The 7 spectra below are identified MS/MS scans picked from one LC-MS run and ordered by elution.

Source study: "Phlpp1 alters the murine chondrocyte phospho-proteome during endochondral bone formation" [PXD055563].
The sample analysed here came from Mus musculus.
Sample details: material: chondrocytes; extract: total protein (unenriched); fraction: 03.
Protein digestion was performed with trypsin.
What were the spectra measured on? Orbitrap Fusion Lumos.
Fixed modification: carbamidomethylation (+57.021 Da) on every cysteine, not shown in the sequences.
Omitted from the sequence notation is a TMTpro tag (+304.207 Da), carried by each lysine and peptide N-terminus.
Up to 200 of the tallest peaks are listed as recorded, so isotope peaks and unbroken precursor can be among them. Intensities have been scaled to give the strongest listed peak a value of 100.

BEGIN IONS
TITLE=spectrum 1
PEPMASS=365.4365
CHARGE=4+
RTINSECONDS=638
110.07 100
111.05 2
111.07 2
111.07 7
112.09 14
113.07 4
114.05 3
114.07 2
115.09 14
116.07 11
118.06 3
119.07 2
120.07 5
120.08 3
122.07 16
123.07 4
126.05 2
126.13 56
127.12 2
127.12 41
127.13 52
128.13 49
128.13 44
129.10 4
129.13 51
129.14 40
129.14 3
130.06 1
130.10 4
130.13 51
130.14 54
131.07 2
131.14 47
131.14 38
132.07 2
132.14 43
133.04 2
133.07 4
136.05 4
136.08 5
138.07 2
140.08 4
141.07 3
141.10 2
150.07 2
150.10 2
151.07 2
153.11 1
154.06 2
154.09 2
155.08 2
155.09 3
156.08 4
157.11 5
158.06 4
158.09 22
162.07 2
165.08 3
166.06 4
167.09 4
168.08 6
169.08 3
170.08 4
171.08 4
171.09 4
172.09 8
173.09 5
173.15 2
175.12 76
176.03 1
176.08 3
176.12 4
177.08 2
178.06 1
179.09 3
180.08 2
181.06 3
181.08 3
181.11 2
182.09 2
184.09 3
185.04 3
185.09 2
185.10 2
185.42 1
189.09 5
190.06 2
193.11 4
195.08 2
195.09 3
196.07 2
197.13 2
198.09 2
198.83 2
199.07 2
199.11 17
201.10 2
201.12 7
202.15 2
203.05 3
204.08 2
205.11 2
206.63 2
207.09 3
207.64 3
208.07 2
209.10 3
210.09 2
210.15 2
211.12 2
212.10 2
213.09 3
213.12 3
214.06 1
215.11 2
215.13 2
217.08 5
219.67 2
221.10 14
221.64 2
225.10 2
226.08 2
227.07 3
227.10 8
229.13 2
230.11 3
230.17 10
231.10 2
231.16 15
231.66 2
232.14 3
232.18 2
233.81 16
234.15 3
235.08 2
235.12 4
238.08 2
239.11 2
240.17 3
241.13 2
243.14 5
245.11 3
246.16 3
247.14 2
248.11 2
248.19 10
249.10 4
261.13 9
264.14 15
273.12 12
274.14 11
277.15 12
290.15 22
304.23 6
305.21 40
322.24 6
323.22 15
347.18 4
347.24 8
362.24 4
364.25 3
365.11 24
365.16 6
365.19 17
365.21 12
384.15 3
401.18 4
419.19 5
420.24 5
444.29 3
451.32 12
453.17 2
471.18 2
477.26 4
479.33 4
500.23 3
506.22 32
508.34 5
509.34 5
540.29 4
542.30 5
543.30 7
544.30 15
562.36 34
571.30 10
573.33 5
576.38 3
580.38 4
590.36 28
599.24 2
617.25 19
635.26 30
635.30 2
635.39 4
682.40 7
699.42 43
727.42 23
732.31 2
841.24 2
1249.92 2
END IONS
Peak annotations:
- y1, 175.12
- y2, 290.15
- y3, 419.19
- y4, 506.22
- y5, 635.26
- y6, 732.31
- b1++, 231.16
- b2, 590.36
- b3, 727.42
- b3+++, 243.14
- b5++, 477.26
- y1-H2O, 157.11
- y1-NH3, 158.09
- y2-NH3, 273.12
- y3-H2O, 401.18
- y5-H2O, 617.25
- b2-NH3, 573.33
- a2, 562.36
- a3, 699.42
- ES-CO internal, 189.09
- ES-H2O internal, 199.07
- PE-CO internal, 199.11
- ES internal, 217.08
- PE internal, 227.10
- HP internal, 235.12
- imm H, 110.07
- imm R-NH3, 112.09
- whole tag, 305.21
- reporter, 126.13
- reporter, 127.12
- reporter, 127.12
- reporter, 127.13
- reporter, 128.13
- reporter, 128.13
- reporter, 129.13
- reporter, 129.14
- reporter, 129.14
- reporter, 130.13
- reporter, 130.14
- reporter, 131.14
- reporter, 131.14
- reporter, 132.14
- imm H iso1, 111.07
- y1 iso1, 176.12
- b1++ iso1, 231.66
Shortlist:
* REHPESEDR: 99%
Explained intensity: 64%
Bonds covered: 8 of 8
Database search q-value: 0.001
Source protein: [Pyruvate dehydrogenase [acetyl-transferring]]-phosphatase 2, mitochondrial (Pdp2, Q504M2)
Location: 325-333
Order not fixed by the main ion series: none

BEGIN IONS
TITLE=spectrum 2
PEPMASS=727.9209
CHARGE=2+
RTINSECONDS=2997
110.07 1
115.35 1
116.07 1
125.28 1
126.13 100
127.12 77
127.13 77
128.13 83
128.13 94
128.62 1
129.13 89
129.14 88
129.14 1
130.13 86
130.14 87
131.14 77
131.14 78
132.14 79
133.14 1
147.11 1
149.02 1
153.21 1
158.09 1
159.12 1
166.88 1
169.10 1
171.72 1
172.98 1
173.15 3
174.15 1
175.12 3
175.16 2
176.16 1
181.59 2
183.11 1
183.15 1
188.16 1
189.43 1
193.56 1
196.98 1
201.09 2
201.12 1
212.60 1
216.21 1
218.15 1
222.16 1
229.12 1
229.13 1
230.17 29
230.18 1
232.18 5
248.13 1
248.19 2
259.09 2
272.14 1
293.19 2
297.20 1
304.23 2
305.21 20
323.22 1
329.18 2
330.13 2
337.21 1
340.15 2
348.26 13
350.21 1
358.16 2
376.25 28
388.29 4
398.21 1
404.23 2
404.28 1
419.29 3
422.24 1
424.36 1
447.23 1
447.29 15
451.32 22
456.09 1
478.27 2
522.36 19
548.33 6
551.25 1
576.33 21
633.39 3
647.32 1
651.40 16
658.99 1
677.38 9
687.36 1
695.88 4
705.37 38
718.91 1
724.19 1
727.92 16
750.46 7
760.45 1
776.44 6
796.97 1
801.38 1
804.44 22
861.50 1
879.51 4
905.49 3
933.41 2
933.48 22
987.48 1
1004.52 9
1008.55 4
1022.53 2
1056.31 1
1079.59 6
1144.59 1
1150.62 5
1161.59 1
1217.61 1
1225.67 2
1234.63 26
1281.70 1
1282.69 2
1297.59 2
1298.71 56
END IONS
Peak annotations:
- y1, 451.32
- y2, 522.36
- y3, 651.40
- y4, 750.46
- y5, 879.51
- y6, 1008.55
- y7, 1079.59
- b1, 376.25
- b2, 447.29
- b3, 576.33
- b4, 705.37
- b5, 804.44
- b6, 933.48
- b7, 1004.52
- y3-H2O, 633.39
- y5-H2O, 861.50
- b4-H2O, 687.36
- a1, 348.26
- a2, 419.29
- a3, 548.33
- a4, 677.38
- a5, 776.44
- a6, 905.49
- precursor-H2O++, 718.91
- precursor++, 727.92
- AE internal, 201.09
- EV-CO internal, 201.12
- EV internal, 229.12
- EE internal, 259.09
- AEE internal, 330.13
- EEV-H2O internal, 340.15
- EEV internal, 358.16
- whole tag, 305.21
- reporter, 126.13
- reporter, 127.12
- reporter, 127.13
- reporter, 128.13
- reporter, 128.13
- reporter, 129.13
- reporter, 129.14
- reporter, 129.14
- reporter, 130.13
- reporter, 130.14
- reporter, 131.14
- reporter, 131.14
- reporter, 132.14
- reporter, 133.14
Shortlist:
* AAEEVEAK: 99%
Explained intensity: 86%
Bonds covered: 7 of 7
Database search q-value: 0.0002
Source protein: MICOS complex subunit Mic19 (Chchd3, Q9CRB9)
Location: 166-173
Order not fixed by the main ion series: none

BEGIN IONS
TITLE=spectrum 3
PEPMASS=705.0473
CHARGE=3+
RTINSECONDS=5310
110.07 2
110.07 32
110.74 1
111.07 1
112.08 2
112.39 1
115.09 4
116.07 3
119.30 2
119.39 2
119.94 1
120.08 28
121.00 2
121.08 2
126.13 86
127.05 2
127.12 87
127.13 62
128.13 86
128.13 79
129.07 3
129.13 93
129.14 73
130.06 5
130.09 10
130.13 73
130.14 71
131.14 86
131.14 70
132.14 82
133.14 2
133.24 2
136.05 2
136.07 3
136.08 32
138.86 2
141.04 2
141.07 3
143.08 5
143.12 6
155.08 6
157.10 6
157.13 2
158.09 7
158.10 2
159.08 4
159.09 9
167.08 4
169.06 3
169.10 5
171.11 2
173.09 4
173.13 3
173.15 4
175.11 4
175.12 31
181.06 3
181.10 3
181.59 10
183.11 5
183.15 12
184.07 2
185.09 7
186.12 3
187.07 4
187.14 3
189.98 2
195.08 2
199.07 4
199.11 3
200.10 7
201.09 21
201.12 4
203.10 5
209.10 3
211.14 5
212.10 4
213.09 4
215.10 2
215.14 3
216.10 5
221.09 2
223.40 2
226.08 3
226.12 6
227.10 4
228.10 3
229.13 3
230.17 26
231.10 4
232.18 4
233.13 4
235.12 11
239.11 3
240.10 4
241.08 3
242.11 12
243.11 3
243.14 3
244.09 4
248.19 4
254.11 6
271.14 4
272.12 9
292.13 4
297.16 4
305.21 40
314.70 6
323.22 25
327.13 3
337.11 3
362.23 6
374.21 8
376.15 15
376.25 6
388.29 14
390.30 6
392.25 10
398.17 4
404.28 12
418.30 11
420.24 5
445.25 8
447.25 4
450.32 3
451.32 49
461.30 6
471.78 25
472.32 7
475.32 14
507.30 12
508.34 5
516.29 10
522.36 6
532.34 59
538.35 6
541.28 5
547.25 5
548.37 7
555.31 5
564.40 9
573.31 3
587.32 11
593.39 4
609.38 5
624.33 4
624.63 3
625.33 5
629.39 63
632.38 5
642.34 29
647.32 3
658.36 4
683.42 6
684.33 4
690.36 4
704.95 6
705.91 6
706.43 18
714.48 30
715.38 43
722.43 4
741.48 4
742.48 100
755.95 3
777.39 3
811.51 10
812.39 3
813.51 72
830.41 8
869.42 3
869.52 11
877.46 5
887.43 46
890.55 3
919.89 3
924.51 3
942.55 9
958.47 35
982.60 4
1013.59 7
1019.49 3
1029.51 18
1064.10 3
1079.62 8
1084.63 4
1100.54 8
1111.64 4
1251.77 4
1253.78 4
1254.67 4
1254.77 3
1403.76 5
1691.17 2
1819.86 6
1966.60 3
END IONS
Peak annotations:
- y1, 175.12
- y4, 374.21
- y5, 445.25
- y6, 516.29
- y7, 587.32
- y8, 658.36
- y9, 715.38
- y10, 830.41
- y11, 887.43
- y12, 958.47
- y13, 1029.51
- y14, 1100.54
- b1, 362.23
- b2, 475.32
- b3, 532.34
- b4, 629.39
- b5, 742.48
- b6, 813.51
- b7, 942.55
- b8, 1013.59
- b9, 1084.63
- y1-NH3, 158.09
- y2-NH3, 229.13
- y10-H2O, 812.39
- y11-H2O, 869.42
- a5, 714.48
- AA-CO internal, 115.09
- AG internal, 129.07
- AA internal, 143.08
- LG-CO internal, 143.12
- GP internal, 155.08
- LG internal, 171.11
- AE-CO internal, 173.09
- PL-CO internal, 183.15
- AAG internal, 200.10
- AE internal, 201.09
- PL internal, 211.14
- AGD internal, 244.09
- AAAG internal, 271.14
- AEA internal, 272.12
- whole tag, 305.21
- reporter, 126.13
- reporter, 127.12
- reporter, 127.13
- reporter, 128.13
- reporter, 128.13
- reporter, 129.13
- reporter, 129.14
- reporter, 130.13
- reporter, 130.14
- reporter, 131.14
- reporter, 131.14
- reporter, 132.14
- reporter, 133.14
Shortlist:
* GLGPLAEAAAAGDGAAAAGAAR: 99%
Explained intensity: 66%
Bonds covered: 19 of 21
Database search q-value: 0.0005
Source protein: Striatin (Strn, O55106)
Location: 23-44
Order not fixed by the main ion series: G19-A21

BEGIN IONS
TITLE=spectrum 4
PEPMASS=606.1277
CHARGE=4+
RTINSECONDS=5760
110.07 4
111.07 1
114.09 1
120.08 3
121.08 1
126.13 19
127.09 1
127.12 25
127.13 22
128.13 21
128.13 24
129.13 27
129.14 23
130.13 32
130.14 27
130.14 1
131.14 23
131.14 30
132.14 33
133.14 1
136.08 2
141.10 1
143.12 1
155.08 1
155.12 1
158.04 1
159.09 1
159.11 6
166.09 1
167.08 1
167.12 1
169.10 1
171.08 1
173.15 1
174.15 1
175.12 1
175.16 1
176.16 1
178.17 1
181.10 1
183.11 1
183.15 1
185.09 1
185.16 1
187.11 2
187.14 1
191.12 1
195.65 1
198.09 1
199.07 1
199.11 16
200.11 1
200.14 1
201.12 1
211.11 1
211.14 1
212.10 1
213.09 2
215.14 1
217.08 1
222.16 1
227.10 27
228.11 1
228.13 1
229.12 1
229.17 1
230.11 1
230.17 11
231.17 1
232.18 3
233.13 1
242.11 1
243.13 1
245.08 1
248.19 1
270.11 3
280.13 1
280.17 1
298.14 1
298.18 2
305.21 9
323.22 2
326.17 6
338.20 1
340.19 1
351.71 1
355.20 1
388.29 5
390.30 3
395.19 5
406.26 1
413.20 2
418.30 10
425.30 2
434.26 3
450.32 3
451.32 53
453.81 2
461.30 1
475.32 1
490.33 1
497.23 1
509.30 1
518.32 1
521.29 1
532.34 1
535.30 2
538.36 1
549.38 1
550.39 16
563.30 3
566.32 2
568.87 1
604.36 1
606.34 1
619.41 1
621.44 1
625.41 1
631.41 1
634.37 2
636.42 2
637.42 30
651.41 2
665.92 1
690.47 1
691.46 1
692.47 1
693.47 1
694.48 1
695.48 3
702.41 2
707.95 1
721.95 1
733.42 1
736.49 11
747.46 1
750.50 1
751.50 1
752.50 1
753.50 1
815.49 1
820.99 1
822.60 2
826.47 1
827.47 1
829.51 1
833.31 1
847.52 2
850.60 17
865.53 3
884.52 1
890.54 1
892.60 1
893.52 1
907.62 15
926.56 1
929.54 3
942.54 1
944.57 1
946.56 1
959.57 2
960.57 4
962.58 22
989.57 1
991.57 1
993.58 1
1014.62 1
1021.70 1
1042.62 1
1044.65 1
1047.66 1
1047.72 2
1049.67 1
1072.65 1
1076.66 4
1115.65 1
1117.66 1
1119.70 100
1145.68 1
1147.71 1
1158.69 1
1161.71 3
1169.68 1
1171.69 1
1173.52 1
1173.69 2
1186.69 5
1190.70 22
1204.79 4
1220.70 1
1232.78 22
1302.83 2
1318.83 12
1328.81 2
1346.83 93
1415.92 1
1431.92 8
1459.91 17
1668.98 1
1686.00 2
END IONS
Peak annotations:
- y1, 451.32
- y2, 550.39
- y3, 637.42
- y4, 736.49
- y5, 865.53
- y6, 962.58
- b1, 418.30
- b2, 850.60
- b3, 907.62
- b5, 1119.70
- b6, 1232.78
- b7, 1346.83
- b8, 1459.91
- b10, 1686.00
- y3-H2O, 619.41
- y5-H2O, 847.52
- y6-H2O, 944.57
- b7-H2O, 1328.81
- b8-NH3++, 721.95
- b10-NH3, 1668.98
- a1, 390.30
- a2, 822.60
- a6, 1204.79
- a7, 1318.83
- a8, 1431.92
- GP-CO internal, 127.09
- GP internal, 155.08
- VS-CO internal, 159.11
- VS-H2O internal, 169.10
- LP-CO internal, 183.15
- PD-CO internal, 185.09
- VS internal, 187.11
- PE-CO internal, 199.11
- IN-CO internal, 200.14
- DI-CO internal, 201.12
- LP internal, 211.14
- PD internal, 213.09
- PE internal, 227.10
- IN internal, 228.13
- DI internal, 229.12
- GPD internal, 270.11
- PDI internal, 326.17
- LPE internal, 340.19
- PEVS internal, 413.20
- KG internal, 490.33
- KGPD internal, 702.41
- whole tag, 305.21
- reporter, 126.13
- reporter, 127.12
- reporter, 127.13
- reporter, 128.13
- reporter, 128.13
- reporter, 129.13
- reporter, 129.14
- reporter, 130.13
- reporter, 130.14
- reporter, 130.14
- reporter, 131.14
- reporter, 131.14
- reporter, 132.14
- reporter, 133.14
- PE-CO internal iso1, 200.11
- PE internal iso1, 228.11
Shortlist:
* LKGPDINLPEVSVK: 99%
Explained intensity: 83%
Bonds covered: 12 of 13
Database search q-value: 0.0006
Source protein: AHNAK nucleoprotein (Ahnak, E9Q616)
Location: 681-694
Order not fixed by the main ion series: P4-D5

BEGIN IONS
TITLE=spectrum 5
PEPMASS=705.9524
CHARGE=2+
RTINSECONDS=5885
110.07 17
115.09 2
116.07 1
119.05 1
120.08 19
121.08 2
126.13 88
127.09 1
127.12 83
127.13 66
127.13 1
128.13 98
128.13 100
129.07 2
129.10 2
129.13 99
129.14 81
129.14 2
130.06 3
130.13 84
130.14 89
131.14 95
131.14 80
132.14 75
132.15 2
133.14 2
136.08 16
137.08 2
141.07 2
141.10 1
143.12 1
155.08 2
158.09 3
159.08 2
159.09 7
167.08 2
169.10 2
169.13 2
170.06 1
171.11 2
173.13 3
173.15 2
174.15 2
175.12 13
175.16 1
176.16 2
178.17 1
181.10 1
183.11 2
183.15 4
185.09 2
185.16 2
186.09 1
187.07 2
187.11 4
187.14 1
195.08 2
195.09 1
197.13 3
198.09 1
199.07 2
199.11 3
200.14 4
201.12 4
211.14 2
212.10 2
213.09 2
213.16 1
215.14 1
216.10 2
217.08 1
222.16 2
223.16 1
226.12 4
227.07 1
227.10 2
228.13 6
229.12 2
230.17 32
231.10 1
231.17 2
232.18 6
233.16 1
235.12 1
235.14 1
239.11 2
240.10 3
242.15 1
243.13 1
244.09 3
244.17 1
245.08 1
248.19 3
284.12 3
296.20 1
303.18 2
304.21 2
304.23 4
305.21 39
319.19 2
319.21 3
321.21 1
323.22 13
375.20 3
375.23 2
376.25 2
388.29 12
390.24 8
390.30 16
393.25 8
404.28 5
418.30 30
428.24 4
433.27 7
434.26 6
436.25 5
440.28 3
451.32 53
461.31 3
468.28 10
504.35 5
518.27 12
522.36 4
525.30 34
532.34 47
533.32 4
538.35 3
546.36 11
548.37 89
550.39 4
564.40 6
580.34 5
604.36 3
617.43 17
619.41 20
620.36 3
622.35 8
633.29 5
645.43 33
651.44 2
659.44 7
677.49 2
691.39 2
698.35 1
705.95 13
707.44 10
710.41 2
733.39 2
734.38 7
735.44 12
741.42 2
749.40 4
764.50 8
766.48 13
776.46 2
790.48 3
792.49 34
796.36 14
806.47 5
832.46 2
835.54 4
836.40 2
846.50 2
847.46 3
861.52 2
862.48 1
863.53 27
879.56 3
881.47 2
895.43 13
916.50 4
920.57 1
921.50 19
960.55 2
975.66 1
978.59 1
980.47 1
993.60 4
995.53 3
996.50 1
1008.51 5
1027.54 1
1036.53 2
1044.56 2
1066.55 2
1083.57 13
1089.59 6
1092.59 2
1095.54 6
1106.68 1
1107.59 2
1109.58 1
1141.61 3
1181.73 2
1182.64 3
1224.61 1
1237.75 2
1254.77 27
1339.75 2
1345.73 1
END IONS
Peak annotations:
- y1, 451.32
- y2, 548.37
- y3, 619.41
- y4, 766.48
- y5, 879.56
- y5++, 440.28
- y6, 993.60
- b1, 418.30
- b2, 532.34
- b3, 645.43
- b4, 792.49
- b5, 863.53
- y4-NH3++, 375.23
- b5-NH3, 846.50
- a1, 390.30
- a2, 504.35
- a3, 617.43
- a4, 764.50
- a5, 835.54
- precursor++, 705.95
- AP-CO internal, 141.10
- AP internal, 169.10
- NI-CO internal, 200.14
- NI internal, 228.13
- NIF internal, 375.20
- imm F, 120.08
- whole tag, 305.21
- reporter, 126.13
- reporter, 127.12
- reporter, 127.13
- reporter, 127.13
- reporter, 128.13
- reporter, 128.13
- reporter, 129.13
- reporter, 129.14
- reporter, 129.14
- reporter, 130.13
- reporter, 130.14
- reporter, 131.14
- reporter, 131.14
- reporter, 132.14
- reporter, 132.15
- reporter, 133.14
- imm F iso1, 121.08
Shortlist:
* LNIFAPK: 99%
Explained intensity: 71%
Bonds covered: 6 of 6
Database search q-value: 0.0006
Order not fixed by the main ion series: none
Another precursor seems to contribute: QLIMANPQMQQLIQR, 3+, precursor 706.06. Ions: y1 175.12, y2 303.18, b2 546.36, b3 659.44, b4 790.48, b5 861.52, y7 916.50, y8 1044.56, y9 1141.61

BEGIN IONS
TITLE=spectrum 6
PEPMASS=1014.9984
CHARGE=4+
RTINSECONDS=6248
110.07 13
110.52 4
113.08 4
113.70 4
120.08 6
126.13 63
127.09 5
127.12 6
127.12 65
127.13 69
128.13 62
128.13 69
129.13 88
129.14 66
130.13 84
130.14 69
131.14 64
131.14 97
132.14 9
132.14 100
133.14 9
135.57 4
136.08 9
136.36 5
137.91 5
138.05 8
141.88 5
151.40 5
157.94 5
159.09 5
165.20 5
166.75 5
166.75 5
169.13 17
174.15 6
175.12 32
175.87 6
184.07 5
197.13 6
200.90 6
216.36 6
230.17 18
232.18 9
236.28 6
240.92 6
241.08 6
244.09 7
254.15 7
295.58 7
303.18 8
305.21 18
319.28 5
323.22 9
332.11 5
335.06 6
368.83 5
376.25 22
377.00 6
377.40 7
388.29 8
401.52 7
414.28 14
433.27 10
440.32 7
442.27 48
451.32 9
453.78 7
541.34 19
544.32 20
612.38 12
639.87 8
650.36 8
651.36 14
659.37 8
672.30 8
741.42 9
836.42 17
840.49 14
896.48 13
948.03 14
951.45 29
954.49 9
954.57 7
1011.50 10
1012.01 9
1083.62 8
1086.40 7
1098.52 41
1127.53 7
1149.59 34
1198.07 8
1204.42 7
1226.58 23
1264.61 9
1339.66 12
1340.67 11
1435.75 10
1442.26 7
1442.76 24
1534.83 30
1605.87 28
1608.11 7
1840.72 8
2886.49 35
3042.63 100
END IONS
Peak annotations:
- y1, 175.12
- y5, 544.32
- y7, 836.42
- y8, 951.45
- y9, 1098.52
- y10, 1226.58
- y11, 1339.66
- b1, 376.25
- b2, 433.27
- b4, 659.37
- b9, 1534.83
- b10, 1605.87
- b11++, 896.48
- b13++, 1011.50
- GPV internal, 254.15
- imm F, 120.08
- imm Y, 136.08
- imm W, 159.09
- whole tag, 305.21
- reporter, 126.13
- reporter, 127.12
- reporter, 127.12
- reporter, 127.13
- reporter, 128.13
- reporter, 128.13
- reporter, 129.13
- reporter, 129.14
- reporter, 130.13
- reporter, 130.14
- reporter, 131.14
- reporter, 131.14
- reporter, 132.14
- reporter, 132.14
- reporter, 133.14
- b13++ iso1, 1012.01
- y11 iso1, 1340.67
Shortlist:
* AGPEADKEQAWDDEENAGPVLQFDYEALANR: 90%
Explained intensity: 63%
Bonds covered: 14 of 30
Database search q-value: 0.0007
Source protein: Ribosomal RNA processing protein 1 homolog A (Rrp1, P56183)
Location: 332-362
Order not fixed by the main ion series: P3-E4, A5-Q9, E14-V20, Y25-E26, A27-N30
Another precursor seems to contribute: HVAEVLEYTKDEQLESLFQR, 3+, precursor 1014.88. Ions: y2 303.18, b2 541.34, b3 612.38, y5 650.36, b4 741.42, b5 840.49, y9 1149.59, y10 1264.61

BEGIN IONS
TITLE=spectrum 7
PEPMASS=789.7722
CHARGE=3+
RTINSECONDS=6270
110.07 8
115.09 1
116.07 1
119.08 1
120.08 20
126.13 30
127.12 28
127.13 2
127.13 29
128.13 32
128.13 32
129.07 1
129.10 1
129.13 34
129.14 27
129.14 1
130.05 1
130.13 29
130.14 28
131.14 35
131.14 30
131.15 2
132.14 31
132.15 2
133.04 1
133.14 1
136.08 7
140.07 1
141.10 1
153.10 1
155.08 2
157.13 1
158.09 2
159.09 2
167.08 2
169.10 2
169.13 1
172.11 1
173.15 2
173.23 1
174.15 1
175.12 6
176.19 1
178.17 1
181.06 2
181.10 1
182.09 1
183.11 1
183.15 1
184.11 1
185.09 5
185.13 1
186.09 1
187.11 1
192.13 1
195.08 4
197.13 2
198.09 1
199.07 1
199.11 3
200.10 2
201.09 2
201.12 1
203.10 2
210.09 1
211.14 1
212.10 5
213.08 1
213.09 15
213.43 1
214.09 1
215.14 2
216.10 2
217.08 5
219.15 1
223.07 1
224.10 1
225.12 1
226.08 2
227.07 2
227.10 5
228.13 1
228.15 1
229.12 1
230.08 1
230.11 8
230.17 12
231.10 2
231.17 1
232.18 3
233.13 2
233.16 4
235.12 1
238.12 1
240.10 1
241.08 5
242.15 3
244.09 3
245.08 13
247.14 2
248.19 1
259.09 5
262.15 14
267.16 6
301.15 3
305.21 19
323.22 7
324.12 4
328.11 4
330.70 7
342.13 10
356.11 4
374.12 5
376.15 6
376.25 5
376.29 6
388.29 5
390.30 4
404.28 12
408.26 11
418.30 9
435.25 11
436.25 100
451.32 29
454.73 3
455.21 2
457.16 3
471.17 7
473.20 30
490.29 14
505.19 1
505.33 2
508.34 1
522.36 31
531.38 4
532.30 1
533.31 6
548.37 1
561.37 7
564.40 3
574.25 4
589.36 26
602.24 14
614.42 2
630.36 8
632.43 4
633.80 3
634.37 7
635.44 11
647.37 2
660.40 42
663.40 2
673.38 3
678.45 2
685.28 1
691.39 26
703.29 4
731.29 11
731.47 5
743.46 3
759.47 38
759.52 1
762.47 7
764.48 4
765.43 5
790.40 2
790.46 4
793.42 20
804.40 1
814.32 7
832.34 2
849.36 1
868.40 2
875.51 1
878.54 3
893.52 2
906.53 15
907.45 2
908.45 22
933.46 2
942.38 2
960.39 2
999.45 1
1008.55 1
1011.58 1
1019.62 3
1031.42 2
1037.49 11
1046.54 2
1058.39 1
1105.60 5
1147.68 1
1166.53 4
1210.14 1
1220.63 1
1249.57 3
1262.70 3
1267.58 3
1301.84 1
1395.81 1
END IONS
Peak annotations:
- y1, 451.32
- y2, 522.36
- y3, 635.44
- y4, 764.48
- y5, 893.52
- y6, 1008.55
- y7, 1105.60
- y8, 1220.63
- b1, 376.25
- b2, 490.29
- b3, 589.36
- b4, 660.40
- b5, 759.47
- b6, 906.53
- b7, 1019.62
- b8, 1147.68
- b9, 1262.70
- y2-NH3, 505.33
- y5-H2O, 875.51
- a3, 561.37
- a5, 731.47
- a6, 878.54
- PDE-H2O internal, 324.12
- DPD internal, 328.11
- PDE internal, 342.13
- DEE-H2O internal, 356.11
- DEE internal, 374.12
- DPDE internal, 457.16
- PDEE internal, 471.17
- imm F, 120.08
- whole tag, 305.21
- reporter, 126.13
- reporter, 127.12
- reporter, 127.13
- reporter, 127.13
- reporter, 128.13
- reporter, 128.13
- reporter, 129.13
- reporter, 129.14
- reporter, 129.14
- reporter, 130.13
- reporter, 130.14
- reporter, 131.14
- reporter, 131.14
- reporter, 131.15
- reporter, 132.14
- reporter, 132.15
- reporter, 133.14
Shortlist:
* ANVAVFLQDPDEEIAK: 99%
Explained intensity: 51%
Bonds covered: 15 of 15
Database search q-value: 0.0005
Source protein: G1/S-specific cyclin-E1 (Ccne1, Q61457)
Location: 30-45
Order not fixed by the main ion series: none